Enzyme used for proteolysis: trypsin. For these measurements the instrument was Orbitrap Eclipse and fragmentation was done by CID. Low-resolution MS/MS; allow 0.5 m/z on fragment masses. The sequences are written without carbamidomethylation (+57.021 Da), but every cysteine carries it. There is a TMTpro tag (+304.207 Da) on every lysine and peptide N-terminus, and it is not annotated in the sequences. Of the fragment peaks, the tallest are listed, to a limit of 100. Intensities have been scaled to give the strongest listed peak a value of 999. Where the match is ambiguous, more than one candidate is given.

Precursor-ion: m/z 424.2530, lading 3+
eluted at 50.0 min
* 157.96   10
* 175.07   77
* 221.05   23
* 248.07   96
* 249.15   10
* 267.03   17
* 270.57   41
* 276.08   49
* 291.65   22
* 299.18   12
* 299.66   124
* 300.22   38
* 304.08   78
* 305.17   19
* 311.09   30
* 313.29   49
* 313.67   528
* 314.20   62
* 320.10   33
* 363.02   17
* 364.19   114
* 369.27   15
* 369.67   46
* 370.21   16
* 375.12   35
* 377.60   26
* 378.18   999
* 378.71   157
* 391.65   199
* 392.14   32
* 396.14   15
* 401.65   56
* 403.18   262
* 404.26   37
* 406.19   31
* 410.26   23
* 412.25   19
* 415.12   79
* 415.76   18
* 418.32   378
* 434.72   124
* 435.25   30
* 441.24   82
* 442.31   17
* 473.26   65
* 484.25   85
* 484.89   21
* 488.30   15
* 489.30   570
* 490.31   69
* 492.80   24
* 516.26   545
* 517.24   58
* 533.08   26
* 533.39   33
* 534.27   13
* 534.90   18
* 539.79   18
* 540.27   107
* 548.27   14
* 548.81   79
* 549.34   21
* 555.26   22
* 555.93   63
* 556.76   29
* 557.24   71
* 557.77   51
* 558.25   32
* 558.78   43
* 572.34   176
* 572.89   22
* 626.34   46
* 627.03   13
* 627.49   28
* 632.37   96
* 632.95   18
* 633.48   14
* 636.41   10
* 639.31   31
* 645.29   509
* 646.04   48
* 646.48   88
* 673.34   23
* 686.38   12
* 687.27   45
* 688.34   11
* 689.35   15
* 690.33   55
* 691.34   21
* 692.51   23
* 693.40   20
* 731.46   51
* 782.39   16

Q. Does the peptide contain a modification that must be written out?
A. None.

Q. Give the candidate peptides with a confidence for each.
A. IAHEIVER - firm

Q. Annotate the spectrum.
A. 175.07 y1 | 304.08 y2 | 313.67 b3++ | 378.18 b4++ | 391.65 y6++ | 403.18 y3 | 404.26 y3 13C | 434.72 b5++ | 484.25 b6++ | 489.30 b2 | 490.31 b2 13C | 516.26 y4 | 517.24 y4 13C | 540.27 b7-H2O++ or b7-NH3++ | 548.81 b7++ | 626.34 b3 | 645.29 y5

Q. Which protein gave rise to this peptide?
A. Bifunctional protein PyrR (pyrR, A0ABY3WMX6), residues 25 to 32.

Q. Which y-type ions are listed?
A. y1, y2, y3, y4, y5 and y6.

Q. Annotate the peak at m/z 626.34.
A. Ion: b3. m/z: 626.34. Corresponds to the first 3 residues (IAH), charge 1+.